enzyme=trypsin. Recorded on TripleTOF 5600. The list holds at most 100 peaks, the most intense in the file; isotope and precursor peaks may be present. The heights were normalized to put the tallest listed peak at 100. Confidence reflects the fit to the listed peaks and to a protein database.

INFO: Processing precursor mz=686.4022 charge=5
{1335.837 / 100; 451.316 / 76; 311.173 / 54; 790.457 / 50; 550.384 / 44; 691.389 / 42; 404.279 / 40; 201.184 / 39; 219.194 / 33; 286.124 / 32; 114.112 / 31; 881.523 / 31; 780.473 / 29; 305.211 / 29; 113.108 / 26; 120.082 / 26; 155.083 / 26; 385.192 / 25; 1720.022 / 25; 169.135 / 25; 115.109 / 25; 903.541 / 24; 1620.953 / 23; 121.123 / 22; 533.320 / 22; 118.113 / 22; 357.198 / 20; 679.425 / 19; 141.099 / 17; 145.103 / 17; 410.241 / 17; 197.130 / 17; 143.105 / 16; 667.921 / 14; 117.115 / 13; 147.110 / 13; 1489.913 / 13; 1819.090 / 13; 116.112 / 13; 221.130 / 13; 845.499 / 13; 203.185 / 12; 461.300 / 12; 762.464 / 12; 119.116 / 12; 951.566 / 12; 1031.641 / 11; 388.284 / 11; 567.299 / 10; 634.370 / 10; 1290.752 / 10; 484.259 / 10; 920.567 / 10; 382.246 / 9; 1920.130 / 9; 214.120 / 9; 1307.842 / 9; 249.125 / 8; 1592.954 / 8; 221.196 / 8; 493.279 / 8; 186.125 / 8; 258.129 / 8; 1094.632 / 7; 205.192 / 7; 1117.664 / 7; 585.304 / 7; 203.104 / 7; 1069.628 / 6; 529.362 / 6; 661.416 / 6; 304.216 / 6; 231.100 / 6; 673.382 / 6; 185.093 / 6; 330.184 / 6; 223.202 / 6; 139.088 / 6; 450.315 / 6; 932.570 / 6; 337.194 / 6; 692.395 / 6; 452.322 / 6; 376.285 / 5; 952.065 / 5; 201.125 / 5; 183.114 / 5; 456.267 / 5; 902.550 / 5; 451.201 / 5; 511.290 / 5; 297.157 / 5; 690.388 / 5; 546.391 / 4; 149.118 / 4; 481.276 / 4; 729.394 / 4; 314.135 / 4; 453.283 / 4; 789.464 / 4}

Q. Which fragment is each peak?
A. 451.316 y1 +K[iTRAQ8plex]; 550.384 y2 +V; 679.425 y3 +E; 780.473 y4 +T; 881.523 y5 +T; 1094.632 y7 +NV; 1290.752 y9 +PV; 404.279 b1 +[iTRAQ8plex]-V; 533.320 b2 +E; 634.370 b3 +T; 691.389 b4 +G; 790.457 b5 +V; 903.541 b6 +L; 1335.837 b7 +K[iTRAQ8plex]; 1489.913 b9 +PG; 1620.953 b10 +M; 1720.022 b11 +V; 1819.090 b12 +V; 1920.130 b13 +T; 1069.628 b15^2+ +FA; 661.416 y3-H2O; 762.464 y4-H2O; 673.382 b4-H2O; 951.566 b13-H2O^2+; 376.285 a1; 1307.842 a7; 1592.954 a10; 155.083 PG internal; 311.173 PVN internal; 330.184 MVV internal; 385.192 PGMV internal; 410.241 PVNV internal; 484.259 PGMVV internal; 546.391 LK[iTRAQ8plex] internal; 585.304 PGMVVT internal; 305.211 intact tag; 113.108 reporter; 114.112 reporter; 115.109 reporter; 116.112 reporter; 117.115 reporter; 118.113 reporter; 119.116 reporter; 121.123 reporter; 452.322 y1 isotope; 692.395 b4 isotope; 952.065 b13-H2O^2+ isotope

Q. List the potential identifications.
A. [iTRAQ8plex]-VETGVLK[iTRAQ8plex]PGMVVTFAPVNVTTEVK[iTRAQ8plex]
Match confidence: very strong, 99%

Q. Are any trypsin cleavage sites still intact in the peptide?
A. Count: 0.

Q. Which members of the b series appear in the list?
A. b1, b2, b3, b4, b5, b6, b7, b9, b10, b11, b12, b13 and b15.

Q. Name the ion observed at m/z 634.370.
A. At m/z 634.370 the ion is b3, which denotes the first 3 residues (VET), charge 1+.